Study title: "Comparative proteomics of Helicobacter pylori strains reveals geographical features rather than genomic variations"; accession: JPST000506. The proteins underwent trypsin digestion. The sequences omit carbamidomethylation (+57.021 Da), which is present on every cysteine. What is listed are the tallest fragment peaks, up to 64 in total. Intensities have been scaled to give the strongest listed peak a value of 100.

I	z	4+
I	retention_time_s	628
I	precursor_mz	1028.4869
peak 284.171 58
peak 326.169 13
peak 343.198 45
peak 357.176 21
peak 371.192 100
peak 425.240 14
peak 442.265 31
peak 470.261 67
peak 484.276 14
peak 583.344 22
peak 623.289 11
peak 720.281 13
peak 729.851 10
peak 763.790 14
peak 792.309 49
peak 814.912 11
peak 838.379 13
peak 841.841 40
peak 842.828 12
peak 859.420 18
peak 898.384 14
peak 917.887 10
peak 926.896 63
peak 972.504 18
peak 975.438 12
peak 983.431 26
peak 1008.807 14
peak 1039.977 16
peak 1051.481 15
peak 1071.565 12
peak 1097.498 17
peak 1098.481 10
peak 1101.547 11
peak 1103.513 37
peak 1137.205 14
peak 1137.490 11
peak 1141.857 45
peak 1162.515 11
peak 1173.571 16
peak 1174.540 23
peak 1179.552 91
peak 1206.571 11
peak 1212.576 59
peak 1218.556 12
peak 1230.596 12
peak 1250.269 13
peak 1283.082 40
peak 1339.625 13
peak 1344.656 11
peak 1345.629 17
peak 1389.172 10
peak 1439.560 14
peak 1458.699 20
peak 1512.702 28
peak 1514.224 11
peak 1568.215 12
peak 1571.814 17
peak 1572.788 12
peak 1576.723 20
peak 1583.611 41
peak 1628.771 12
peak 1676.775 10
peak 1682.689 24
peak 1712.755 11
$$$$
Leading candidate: unknown
Measured neutral mass: 4109.918 Da